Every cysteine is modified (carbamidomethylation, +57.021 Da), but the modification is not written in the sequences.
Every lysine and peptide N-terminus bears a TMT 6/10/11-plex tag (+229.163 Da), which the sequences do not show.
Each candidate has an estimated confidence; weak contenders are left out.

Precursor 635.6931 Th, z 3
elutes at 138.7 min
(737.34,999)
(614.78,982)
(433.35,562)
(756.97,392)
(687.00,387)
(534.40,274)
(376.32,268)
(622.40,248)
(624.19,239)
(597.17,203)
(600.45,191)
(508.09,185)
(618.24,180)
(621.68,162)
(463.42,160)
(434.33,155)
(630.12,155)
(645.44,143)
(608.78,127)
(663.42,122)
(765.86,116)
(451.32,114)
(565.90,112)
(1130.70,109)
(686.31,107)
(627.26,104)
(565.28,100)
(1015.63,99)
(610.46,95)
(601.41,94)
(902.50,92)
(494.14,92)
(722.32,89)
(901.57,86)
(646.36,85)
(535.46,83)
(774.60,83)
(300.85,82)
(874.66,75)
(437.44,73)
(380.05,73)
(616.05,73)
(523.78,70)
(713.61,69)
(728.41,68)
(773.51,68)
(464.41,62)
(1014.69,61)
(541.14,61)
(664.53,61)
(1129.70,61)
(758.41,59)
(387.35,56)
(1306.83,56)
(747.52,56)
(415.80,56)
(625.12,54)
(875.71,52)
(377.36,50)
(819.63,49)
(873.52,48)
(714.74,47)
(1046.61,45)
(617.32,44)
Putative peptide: QM[Oxidation]LEALNFLHSK
ID confidence: likely, 70%
Alternatives: none
Precursor neutral mass: 1904.057 Da
Peak assignments: 300.85 y3++, 376.32 y1, 377.36 y1 M+1, 463.42 y2, 464.41 y2 M+1, 597.17 b8++, 600.45 y3, 618.24 b3, 630.12 p-H2O+++, 722.32 b10++, 747.52 b4, 774.60 y11++

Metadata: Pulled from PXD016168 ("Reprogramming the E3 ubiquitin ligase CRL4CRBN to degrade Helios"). Sample species: Homo sapiens. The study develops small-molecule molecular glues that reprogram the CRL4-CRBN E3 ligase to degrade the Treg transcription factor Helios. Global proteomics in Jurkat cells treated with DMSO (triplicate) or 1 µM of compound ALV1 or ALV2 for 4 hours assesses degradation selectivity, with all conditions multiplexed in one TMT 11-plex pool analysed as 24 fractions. Experimental condition: run type: fraction series; strain: Jurkat; material: cells; health: T-cell acute lymphoblastic leukemia cell line; time: 4 hours; tmt channels: vehicle (DMSO) x3, ALV1 1 µM, ALV2 1 µM; fraction: 14. Protease for the digest: trypsin. The instrument was Orbitrap Fusion Lumos, and the fragmentation method was CID. Fragments were measured at unit resolution, so match them within 0.5 m/z.